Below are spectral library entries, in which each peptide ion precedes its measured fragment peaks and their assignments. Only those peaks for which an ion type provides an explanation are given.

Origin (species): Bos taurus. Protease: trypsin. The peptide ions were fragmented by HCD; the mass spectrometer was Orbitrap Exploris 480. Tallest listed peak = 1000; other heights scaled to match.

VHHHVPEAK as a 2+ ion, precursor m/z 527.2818
[110.07,874] [Imm-H]
[129.10,1000] [y1-H2O]
[130.09,389] [y1-NH3]
[147.11,671] [y1]
[209.14,199] [a2]
[218.15,477] [y2]
[237.13,664] [b2]
[298.14,174] [int(PEA)]
[356.18,308] [b3-H2O]
[374.19,426] [b3]
[444.24,607] [y4]
[511.25,165] [b4]
[543.31,119] [y5]
[610.32,143] [b5]
[817.43,115] [y7]
Probability correct: 99%

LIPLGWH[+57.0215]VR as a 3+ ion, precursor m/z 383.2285
[110.07,80] [Imm-H]
[112.09,42] [Imm-R-NH3]
[143.12,34] [int(LG-CO)]
[159.09,37] [Imm-W]
[171.11,102] [int(LG)]
[175.12,145] [y1]
[183.15,622] [int(IP-CO)]
[199.18,1000] [a2]
[211.14,92] [int(IP)]
[227.18,69] [b2]
[274.19,60] [y2]
[307.84,125] [y7+++]
[327.68,45] [y4++]
[356.19,477] [y5++]
[412.73,390] [y6++]
[438.19,65] [int(GWH[+57.0215])]
[461.26,129] [y7++]
[468.27,125] [y3]
[551.27,40] [int(LGWH[+57.0215])]
[654.35,94] [y4]
[694.34,127] [y5-NH3]
[711.37,943] [y5]
[807.43,48] [y6-NH3]
[824.45,487] [y6]
Probability correct: 90%

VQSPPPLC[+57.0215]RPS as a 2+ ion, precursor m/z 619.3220
[133.04,26] [Imm-C(cam)]
[167.12,25] [int(PP-CO)]
[185.09,129] [y2-H2O]
[195.11,48] [int(PP)]
[198.09,42] [int(QS-H2O)]
[200.14,37] [a2]
[203.10,42] [y2]
[211.11,162] [b2-NH3]
[216.10,62] [int(QS)]
[228.13,402] [b2]
[297.16,29] [b3-H2O]
[298.14,28] [b3-NH3]
[315.17,110] [b3]
[365.19,144] [y6++]
[413.72,693] [y7++]
[462.24,588] [y8++]
[496.75,31] [y9-H2O++]
[505.76,29] [y9++]
[519.23,59] [y4]
[632.32,43] [y5]
[721.38,28] [int(PPPLC[+57.0215]R)]
[729.37,557] [y6]
[808.41,49] [y7-H2O]
[809.40,62] [y7-NH3]
[826.42,776] [y7]
[906.46,37] [y8-NH3]
[923.48,651] [y8]
[992.50,38] [y9-H2O]
[993.49,41] [y9-NH3]
[1010.51,1000] [y9]
[1121.54,52] [y10-NH3]
Probability correct: 99%